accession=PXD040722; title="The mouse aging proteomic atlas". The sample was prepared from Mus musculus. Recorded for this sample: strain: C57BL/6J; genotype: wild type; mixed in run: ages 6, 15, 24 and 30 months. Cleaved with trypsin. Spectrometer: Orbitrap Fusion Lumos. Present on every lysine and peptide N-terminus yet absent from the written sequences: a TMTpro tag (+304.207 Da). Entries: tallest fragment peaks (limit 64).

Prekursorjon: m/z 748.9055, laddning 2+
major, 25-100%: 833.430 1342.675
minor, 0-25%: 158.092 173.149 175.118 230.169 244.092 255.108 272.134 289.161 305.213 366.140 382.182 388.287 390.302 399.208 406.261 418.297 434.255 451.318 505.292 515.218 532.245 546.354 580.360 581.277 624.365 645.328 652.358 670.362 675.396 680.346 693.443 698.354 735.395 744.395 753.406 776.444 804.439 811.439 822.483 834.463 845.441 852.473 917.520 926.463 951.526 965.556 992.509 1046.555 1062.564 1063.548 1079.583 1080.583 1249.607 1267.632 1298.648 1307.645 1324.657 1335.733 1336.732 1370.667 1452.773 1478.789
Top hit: EAFTVIDQNR (0.99)
Mods: only the fixed ones; Formula: C59[13C]7H106N16[15N]2O21; Bond coverage: 9 of 9; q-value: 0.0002
Annotated peaks:
158.092	y1-17
175.118	y1
272.134	y2-17
289.161	y2
305.213	cleaved tag
399.208	y3-18
406.261	a1
434.255	b1
505.292	b2
515.218	y4-17
532.245	y4
624.365	a3
645.328	y5
652.358	b3
735.395	b4-18
744.395	y6
753.406	b4
834.463	b5-18
845.441	y7
852.473	b5
965.556	b6
992.509	y8
1062.564	b7-18
1063.548	y9
1080.583	b7